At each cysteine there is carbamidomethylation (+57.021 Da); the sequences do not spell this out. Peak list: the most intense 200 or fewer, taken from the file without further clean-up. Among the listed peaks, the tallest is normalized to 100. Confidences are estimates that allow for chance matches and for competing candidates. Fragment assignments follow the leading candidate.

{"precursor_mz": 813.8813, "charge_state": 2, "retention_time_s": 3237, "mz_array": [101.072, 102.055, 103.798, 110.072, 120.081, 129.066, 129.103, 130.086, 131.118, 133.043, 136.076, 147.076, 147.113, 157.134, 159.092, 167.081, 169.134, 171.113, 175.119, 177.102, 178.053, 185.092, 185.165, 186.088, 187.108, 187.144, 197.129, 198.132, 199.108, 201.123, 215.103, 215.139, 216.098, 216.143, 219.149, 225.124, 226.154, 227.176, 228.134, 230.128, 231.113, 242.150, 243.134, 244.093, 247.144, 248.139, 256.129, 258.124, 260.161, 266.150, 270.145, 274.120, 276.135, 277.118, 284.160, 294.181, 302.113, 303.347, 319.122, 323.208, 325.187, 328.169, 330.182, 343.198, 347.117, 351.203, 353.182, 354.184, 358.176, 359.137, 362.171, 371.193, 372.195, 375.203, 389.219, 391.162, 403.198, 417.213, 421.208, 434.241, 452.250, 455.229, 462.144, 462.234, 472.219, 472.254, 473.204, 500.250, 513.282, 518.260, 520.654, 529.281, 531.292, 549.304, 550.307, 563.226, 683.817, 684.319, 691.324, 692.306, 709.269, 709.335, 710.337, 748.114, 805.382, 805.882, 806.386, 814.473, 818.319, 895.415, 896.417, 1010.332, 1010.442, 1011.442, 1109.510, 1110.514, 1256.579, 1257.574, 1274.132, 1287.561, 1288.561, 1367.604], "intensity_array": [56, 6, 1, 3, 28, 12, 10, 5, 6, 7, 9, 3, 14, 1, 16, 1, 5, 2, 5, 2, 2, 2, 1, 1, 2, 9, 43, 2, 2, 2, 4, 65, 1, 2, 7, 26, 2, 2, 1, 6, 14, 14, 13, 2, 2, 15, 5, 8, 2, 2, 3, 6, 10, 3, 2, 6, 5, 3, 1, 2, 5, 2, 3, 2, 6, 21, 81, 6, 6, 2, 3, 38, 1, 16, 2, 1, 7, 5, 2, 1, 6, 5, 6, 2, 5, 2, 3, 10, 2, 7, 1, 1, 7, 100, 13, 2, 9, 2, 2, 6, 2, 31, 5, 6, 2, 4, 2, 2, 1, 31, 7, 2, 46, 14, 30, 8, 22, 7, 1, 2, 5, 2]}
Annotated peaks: y1 at 147.113, y2 at 294.181, y3 at 351.203, y4 at 452.250, y5 at 549.304, y6 at 709.335, y7 at 895.415, y8 at 1010.442, y9 at 1109.510, y10 at 1256.579, b2 at 243.134, b3 at 371.193, b4 at 518.260, y1-H2O at 129.103, y1-NH3 at 130.086, y4-H2O at 434.241, y5-H2O at 531.292, y6-H2O at 691.324, y6-NH3 at 692.306, y11-NH3 at 1367.604, y11-H2O++ at 683.817, b2-H2O at 225.124, b3-H2O at 353.182, b4-H2O at 500.250, a1 at 102.055, a2 at 215.139, a3 at 343.198, PT-CO internal at 171.113, VD-CO internal at 187.108, PT internal at 199.108, VD internal at 215.103, FV-CO internal at 219.149, IQ internal at 242.150, FV internal at 247.144, QF-CO internal at 248.139, PTG internal at 256.129, DW-CO internal at 274.120, QF internal at 276.135, DW internal at 302.113, WC-CO internal at 319.122, WC internal at 347.117, CPT internal at 359.137, FVD internal at 362.171, QFV internal at 375.203, IQF internal at 389.219, PTGF internal at 403.198, DWC internal at 462.144, Imm-Q at 101.072, Imm-F at 120.081, Imm-C(cam) at 133.043, Imm-W at 159.092, a2 isotope at 216.143, b3-H2O isotope at 354.184, b3 isotope at 372.195, y5 isotope at 550.307, y11-H2O++ isotope at 684.319, y6 isotope at 710.337, y7 isotope at 896.417, y8 isotope at 1011.442, y9 isotope at 1110.514, y10 isotope at 1257.574
Top hit: EIQFVDWCPTGFK
ID confidence: highly likely, 90%
Chemical formula: C76H107N17O21S | Monoisotopic mass: 1625.7548 Da | Order not fixed by the main ion series: E1-I2

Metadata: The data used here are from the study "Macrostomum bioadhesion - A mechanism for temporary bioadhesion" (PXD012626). Source species: Macrostomum lignano. Cleaved with trypsin. Spectra were recorded on Q Exactive using HCD fragmentation.